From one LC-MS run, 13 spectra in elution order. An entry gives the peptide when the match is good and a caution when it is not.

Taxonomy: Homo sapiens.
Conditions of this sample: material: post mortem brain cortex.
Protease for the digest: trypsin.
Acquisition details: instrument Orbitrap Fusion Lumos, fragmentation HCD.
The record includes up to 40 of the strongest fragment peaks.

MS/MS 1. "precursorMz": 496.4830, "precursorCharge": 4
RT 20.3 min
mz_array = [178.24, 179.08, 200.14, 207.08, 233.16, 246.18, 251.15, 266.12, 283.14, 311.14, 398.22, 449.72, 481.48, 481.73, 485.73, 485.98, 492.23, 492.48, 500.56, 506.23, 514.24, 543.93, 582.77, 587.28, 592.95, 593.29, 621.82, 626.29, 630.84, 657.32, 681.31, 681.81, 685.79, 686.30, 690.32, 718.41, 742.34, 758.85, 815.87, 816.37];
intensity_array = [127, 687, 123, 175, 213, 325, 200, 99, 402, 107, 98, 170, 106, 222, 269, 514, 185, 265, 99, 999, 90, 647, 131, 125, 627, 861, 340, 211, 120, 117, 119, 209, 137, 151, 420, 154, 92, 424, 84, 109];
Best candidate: (carb)-YFLHQSHEEREHAEK [weak]
What each peak is: 449.72: y7(2+), 514.24: y8(2+) +E, 582.77: y9(2+) +H, 626.29: y10(2+) +S, 690.32: y11(2+) +Q, 758.85: y12(2+) +H, 506.23: y12(3+), 543.93: y13(3+) +L, 592.95: y14(3+) +F, 207.08: b1 +(carb)-Y, 500.56: b11(3+), 681.31: y11-H2O(2+), 681.81: y11-NH3(2+), 179.08: a1, 492.23: prec-NH3(4+), 251.15: int. LH, 266.12: int. HQ, 398.22: int. FLH, 492.48: prec-NH3(4+)+i, 593.29: y14(3+)+i

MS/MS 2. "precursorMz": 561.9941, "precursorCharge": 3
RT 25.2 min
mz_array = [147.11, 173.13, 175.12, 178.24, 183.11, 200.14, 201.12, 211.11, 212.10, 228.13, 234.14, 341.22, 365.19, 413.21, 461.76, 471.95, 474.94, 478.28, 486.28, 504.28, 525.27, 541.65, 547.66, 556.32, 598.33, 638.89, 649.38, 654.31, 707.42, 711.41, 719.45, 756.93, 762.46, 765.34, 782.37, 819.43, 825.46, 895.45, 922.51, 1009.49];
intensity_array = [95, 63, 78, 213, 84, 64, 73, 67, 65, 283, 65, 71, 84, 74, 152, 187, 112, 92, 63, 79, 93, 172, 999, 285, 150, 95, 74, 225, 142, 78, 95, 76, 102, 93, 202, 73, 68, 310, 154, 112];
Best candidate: (carb)-AGVHIKLPNLGKHEK [weak]; AGVHIK(carb)LPNLGKHEK [weak]
These differ only in where the modification sits.
Source protein: Creatine kinase B-type (CKB, P12277)
Location: 293-307
What each peak is under the best match: 147.11: y1 +K, 413.21: y3 +HE, 598.33: y5 +GK, 711.41: y6 +L, 825.46: y7 +N, 922.51: y8 +P, 461.76: y8(2+), 638.89: y11(2+) +IKL, 707.42: y12(2+) +H, 471.95: y12(3+), 649.38: b6, 762.46: b7 +L, 478.28: b9-H2O(2+), 556.32: prec-NH3(3+)

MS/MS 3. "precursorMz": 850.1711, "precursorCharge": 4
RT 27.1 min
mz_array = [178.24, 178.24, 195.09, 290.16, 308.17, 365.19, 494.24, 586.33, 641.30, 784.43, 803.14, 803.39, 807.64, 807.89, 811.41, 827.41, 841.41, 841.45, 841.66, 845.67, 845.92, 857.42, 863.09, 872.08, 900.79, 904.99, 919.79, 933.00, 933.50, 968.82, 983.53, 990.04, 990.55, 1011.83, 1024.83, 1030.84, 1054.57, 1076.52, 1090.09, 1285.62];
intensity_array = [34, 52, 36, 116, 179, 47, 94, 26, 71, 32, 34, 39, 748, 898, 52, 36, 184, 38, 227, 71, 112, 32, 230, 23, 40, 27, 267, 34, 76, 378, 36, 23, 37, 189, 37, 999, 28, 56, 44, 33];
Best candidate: GLHGEFGLP(ox)GP(ox)AGPRGERGPP(ox)GESGAAGPTGPIGSR [very weak]; GLHGEFGLP(ox)GPAGP(ox)RGERGPP(ox)GESGAAGPTGPIGSR [very weak]; GLHGEFGLP(ox)GPAGPRGERGP(ox)P(ox)GESGAAGPTGPIGSR [very weak]
These differ only in where the modification sits.
What each peak is under the best match: 586.33: y6, 784.43: y8 +PT, 841.45: y9 +G, 983.53: y11 +AA, 863.09: y28(3+), 900.79: y29(3+) +L, 919.79: y30(3+) +G, 968.82: y31(3+) +F, 1011.83: y32(3+) +E, 1030.84: y33(3+) +G, 1076.52: y34(3+) +H, 807.64: y34(4+), 308.17: b3 +GLH, 365.19: b4 +G, 494.24: b5 +E, 641.30: b6 +F, 811.41: b8 +GL, 872.08: b28(3+), 1285.62: y28-NH3(2+), 290.16: b3-H2O, 845.67: prec-H2O(4+), 845.92: prec-NH3(4+), 195.09: int. HG, 807.89: y34(4+)+i

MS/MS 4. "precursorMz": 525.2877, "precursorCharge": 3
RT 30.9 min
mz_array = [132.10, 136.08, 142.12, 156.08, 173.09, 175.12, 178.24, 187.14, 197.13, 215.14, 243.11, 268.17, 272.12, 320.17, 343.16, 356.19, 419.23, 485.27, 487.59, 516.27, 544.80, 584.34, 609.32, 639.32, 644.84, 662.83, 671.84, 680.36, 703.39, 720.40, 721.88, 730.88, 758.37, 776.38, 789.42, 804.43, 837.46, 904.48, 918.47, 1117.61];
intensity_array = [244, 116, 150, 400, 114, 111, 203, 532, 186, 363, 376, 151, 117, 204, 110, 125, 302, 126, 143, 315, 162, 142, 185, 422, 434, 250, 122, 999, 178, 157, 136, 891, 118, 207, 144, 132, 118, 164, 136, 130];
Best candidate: ITAAEALKHPWISH [very strong]
Modifications: none
Mass error: +0.0 ppm
Share of listed intensity explained: 68%
Bond coverage: 11 of 13
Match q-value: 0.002
Source protein: Calcium/calmodulin-dependent protein kinase type II subunit alpha (CAMK2A, Q9UQM7)
Location: 260-273
Peptide ends: one end was not made by the enzyme
What each peak is: 156.08: y1 +H, 243.11: y2 +S, 356.19: y3 +I, 639.32: y5 +PW, 320.17: y5(2+), 776.38: y6 +H, 904.48: y7 +K, 544.80: y9(2+) +AL, 609.32: y10(2+) +E, 644.84: y11(2+) +A, 680.36: y12(2+) +A, 730.88: y13(2+) +T, 487.59: y13(3+), 215.14: b2 +IT, 758.37: y6-H2O, 721.88: y13-H2O(2+), 197.13: b2-H2O, 268.17: b3-H2O, 187.14: a2, 173.09: int. TA, 272.12: int. AAE, 343.16: int. AAEA

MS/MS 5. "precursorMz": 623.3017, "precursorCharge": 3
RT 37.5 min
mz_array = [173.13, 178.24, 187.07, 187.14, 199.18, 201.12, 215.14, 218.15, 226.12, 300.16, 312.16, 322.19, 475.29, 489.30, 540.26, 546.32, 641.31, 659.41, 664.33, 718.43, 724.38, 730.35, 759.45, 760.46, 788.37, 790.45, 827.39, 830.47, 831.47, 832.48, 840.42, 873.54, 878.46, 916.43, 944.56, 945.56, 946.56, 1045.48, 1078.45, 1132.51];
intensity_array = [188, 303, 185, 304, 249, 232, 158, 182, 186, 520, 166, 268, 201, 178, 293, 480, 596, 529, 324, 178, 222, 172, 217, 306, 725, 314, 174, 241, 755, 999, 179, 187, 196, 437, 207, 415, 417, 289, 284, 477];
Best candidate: MSMKEVDEQMLAIQSK [strong]
Modifications: none
Mass error: -3.0 ppm
Share of listed intensity explained: 14%
Bond coverage: 4 of 15
What each peak is: 475.29: y4, 546.32: y5 +A, 659.41: y6 +L, 790.45: y7 +M, 1078.45: b9

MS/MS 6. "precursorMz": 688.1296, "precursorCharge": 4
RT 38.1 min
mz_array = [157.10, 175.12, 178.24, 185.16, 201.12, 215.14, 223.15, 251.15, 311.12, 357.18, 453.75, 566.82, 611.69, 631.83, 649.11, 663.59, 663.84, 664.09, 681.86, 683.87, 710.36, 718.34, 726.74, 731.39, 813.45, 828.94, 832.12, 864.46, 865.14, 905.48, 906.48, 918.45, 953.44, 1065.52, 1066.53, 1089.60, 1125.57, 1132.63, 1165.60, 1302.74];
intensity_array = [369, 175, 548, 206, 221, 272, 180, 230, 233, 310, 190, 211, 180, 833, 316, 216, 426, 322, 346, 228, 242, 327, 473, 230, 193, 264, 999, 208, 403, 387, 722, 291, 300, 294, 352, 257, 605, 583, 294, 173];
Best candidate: (carb)-LVGGTTPGKGGQTHLGLPVFNTVKEAK [weak]
What each peak is: 1132.63: y10, 566.82: y10(2+), 1302.74: y12 +GL, 1089.60: y21(2+), 726.74: y21(3+), 832.12: y25(3+), 865.14: y26(3+) +V, 649.11: y26(4+), 157.10: b1 +(carb)-L, 201.12: y2-NH3, 683.87: prec-NH3(4+), 357.18: int. GTTP

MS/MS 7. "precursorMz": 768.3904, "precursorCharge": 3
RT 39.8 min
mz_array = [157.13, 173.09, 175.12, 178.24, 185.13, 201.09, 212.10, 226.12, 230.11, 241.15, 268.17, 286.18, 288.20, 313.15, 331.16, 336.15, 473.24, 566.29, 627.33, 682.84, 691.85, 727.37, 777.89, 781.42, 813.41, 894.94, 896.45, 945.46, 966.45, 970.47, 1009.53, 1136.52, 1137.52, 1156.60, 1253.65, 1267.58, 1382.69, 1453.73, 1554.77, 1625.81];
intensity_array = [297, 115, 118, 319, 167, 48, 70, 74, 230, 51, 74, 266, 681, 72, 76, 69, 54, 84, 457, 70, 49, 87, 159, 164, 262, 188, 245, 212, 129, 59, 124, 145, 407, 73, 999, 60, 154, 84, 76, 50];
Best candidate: ALTQTYATAEPFIDSKYDIR [very strong]
Modifications: none
Mass error: +0.5 ppm
Share of listed intensity explained: 83%
Bond coverage: 16 of 19
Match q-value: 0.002
Source protein: Synapsin-2 (SYN2, Q92777)
Location: 296-315
Peptide ends: one end was not made by the enzyme
What each peak is: 175.12: y1 +R, 288.20: y2 +I, 566.29: y4 +YD, 781.42: y6 +SK, 896.45: y7 +D, 1009.53: y8 +I, 1156.60: y9 +F, 1253.65: y10 +P, 627.33: y10(2+), 1382.69: y11 +E, 691.85: y11(2+), 1453.73: y12 +A, 727.37: y12(2+), 1554.77: y13 +T, 777.89: y13(2+), 1625.81: y14 +A, 813.41: y14(2+), 894.94: y15(2+) +Y, 945.46: y16(2+) +T, 185.13: b2 +AL, 286.18: b3 +T, 682.84: y11-H2O(2+), 268.17: b3-H2O, 157.13: a2, 173.09: int. AT, 201.09: int. AE, 212.10: int. TQ-H2O, 230.11: int. TQ, 313.15: int. TQT-H2O, 331.16: int. TQT, 336.15: int. TYA, 473.24: int. PFID

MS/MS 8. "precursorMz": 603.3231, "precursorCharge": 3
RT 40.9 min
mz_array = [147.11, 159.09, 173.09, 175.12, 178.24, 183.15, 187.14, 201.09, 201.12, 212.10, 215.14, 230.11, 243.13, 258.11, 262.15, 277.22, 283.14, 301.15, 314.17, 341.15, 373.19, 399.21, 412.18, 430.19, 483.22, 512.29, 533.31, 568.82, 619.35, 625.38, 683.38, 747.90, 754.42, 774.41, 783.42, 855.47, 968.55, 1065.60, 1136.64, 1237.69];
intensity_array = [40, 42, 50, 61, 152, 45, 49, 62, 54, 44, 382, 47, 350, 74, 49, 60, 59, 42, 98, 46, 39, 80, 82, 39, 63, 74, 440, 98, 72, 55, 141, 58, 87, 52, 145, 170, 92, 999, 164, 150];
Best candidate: IEAEGATAPLTELLHSR [very strong]
Modifications: none
Mass error: -0.1 ppm
Share of listed intensity explained: 84%
Bond coverage: 14 of 16
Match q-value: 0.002
Source protein: Catenin beta-1 (CTNNB1, P35222)
Location: 631-647
Peptide ends: one end was not made by the enzyme
What each peak is: 175.12: y1 +R, 262.15: y2 +S, 399.21: y3 +H, 512.29: y4 +L, 625.38: y5 +L, 754.42: y6 +E, 855.47: y7 +T, 968.55: y8 +L, 1065.60: y9 +P, 533.31: y9(2+), 1136.64: y10 +A, 568.82: y10(2+), 1237.69: y11 +T, 619.35: y11(2+), 683.38: y13(2+) +GA, 747.90: y14(2+) +E, 783.42: y15(2+) +A, 243.13: b2 +IE, 314.17: b3 +A, 774.41: y15-H2O(2+), 215.14: a2, 173.09: int. AT, 201.09: int. EA, 212.10: int. GAT-H2O, 230.11: int. GAT, 258.11: int. AEG, 301.15: int. GATA

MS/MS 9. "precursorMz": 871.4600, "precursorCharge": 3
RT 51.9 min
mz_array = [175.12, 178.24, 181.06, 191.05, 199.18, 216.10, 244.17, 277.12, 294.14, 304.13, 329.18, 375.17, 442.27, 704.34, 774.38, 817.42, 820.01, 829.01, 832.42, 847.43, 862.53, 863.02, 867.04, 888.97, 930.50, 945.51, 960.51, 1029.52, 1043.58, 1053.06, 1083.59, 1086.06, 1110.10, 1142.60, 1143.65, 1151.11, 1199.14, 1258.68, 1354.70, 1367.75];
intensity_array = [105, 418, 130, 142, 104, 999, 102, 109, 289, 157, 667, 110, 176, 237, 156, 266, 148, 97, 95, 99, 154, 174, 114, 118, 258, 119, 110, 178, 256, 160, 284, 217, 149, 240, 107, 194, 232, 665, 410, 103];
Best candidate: SQLLILDRGFDPSSPVLHELTFQ [strong]
Modifications: none
Mass error: -2.5 ppm
Share of listed intensity explained: 57%
Bond coverage: 10 of 22
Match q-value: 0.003
Source protein: Syntaxin-binding protein 1 (STXBP1, P61764)
Location: 228-250
Peptide ends: one end was not made by the enzyme
What each peak is: 294.14: y2 +FQ, 774.38: y6, 1083.59: y9 +PVL, 1354.70: y12 +PSS, 1029.52: y18(2+), 1086.06: y19(2+) +I, 1142.60: y20(2+) +L, 1199.14: y21(2+) +L, 216.10: b2 +SQ, 329.18: b3 +L, 442.27: b4 +L, 1143.65: b10, 1258.68: b11 +D, 1053.06: b19(2+), 277.12: y2-NH3, 1151.11: b21-H2O(2+)

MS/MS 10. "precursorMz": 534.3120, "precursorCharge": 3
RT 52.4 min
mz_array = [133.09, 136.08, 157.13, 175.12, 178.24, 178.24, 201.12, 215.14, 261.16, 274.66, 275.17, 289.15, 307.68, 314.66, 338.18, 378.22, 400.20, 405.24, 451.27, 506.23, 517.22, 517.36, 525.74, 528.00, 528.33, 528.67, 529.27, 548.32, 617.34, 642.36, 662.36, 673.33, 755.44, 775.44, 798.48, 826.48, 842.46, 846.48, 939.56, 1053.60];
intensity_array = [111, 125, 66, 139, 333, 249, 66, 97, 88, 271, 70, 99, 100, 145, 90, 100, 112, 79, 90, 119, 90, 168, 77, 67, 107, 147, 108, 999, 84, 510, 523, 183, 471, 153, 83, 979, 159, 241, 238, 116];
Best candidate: (carb)-TIRDIIALNPLYR [weak]
What each peak is: 175.12: y1 +R, 338.18: y2 +Y, 451.27: y3 +L, 548.32: y4 +P, 274.66: y4(2+), 662.36: y5 +N, 775.44: y6 +L, 846.48: y7 +A, 529.27: b4, 642.36: b5 +I, 755.44: b6 +I, 378.22: b6(2+), 826.48: b7 +A, 939.56: b8 +L, 1053.60: b9 +N, 798.48: a7, 136.08: imm Y

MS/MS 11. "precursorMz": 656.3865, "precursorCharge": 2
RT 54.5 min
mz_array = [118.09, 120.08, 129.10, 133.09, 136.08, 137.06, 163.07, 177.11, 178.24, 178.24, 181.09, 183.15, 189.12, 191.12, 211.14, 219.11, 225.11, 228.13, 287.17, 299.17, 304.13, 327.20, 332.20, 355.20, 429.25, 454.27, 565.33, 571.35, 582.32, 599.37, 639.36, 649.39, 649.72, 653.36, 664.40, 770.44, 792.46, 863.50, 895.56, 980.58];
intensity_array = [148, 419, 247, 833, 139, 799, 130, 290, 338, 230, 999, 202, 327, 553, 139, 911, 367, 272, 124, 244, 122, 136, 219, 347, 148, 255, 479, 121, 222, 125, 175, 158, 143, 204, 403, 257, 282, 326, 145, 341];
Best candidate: AFIPLPSAVVQAV [very strong]
Modifications: none
Mass error: -1.0 ppm
Share of listed intensity explained: 41%
Bond coverage: 6 of 12
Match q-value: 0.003
Source protein: Epimerase family protein SDR39U1 (SDR39U1, Q9NRG7)
Location: 240-252
Peptide ends: one end was not made by the enzyme
What each peak is: 118.09: y1 +V, 189.12: y2 +A, 770.44: y8, 980.58: y10 +PL, 219.11: b2 +AF, 332.20: b3 +I, 429.25: b4 +P, 299.17: y3-H2O, 191.12: a2, 327.20: int. VVQ, 355.20: int. PSAV, 454.27: int. PSAVV, 565.33: int. PLPSAV, 582.32: int. PSAVVQ, 120.08: imm F

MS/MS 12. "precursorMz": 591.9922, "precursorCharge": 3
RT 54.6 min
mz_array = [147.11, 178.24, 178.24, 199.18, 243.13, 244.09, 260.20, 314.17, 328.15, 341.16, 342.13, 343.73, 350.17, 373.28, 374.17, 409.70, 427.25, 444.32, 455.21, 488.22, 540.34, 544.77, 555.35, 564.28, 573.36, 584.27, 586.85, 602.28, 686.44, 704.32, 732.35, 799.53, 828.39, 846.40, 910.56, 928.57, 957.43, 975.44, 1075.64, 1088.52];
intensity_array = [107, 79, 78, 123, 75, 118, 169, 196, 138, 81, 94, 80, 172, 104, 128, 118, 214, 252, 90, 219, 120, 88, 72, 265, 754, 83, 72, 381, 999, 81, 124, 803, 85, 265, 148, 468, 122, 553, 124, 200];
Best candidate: NEKETPFELIEALLK [very strong]
Modifications: none
Mass error: -0.7 ppm
Share of listed intensity explained: 84%
Bond coverage: 11 of 14
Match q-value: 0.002
Source protein: ATP-dependent RNA helicase A (DHX9, Q08211)
Location: 628-642
Peptide ends: one end was not made by the enzyme
What each peak is: 147.11: y1 +K, 260.20: y2 +L, 373.28: y3 +L, 444.32: y4 +A, 573.36: y5 +E, 686.44: y6 +I, 343.73: y6(2+), 799.53: y7 +L, 928.57: y8 +E, 1075.64: y9 +F, 586.85: y10(2+) +P, 244.09: b2 +NE, 602.28: b5 +KET, 350.17: b6(2+) +P, 846.40: b7 +F, 975.44: b8 +E, 488.22: b8(2+), 1088.52: b9 +L, 544.77: b9(2+), 555.35: y5-H2O, 910.56: y8-H2O, 584.27: b5-H2O, 341.16: b6-H2O(2+), 828.39: b7-H2O, 957.43: b8-H2O, 243.13: int. EL, 314.17: int. IEA, 374.17: int. PFE, 427.25: int. LIEA

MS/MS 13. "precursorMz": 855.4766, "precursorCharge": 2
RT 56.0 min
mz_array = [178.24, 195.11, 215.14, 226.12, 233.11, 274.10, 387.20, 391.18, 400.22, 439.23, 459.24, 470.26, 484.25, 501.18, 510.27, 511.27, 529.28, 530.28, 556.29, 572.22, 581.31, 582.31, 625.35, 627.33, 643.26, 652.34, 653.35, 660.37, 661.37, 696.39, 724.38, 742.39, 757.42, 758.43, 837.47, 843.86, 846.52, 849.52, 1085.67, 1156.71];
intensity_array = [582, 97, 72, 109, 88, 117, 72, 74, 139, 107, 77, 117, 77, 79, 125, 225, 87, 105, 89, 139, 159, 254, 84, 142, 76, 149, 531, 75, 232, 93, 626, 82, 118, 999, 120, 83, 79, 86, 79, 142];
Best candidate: VKSVINLLFAAYTGDV [moderate]
What each peak is: 233.11: y2 +DV, 391.18: y4 +TG, 1085.67: b10, 1156.71: b11 +A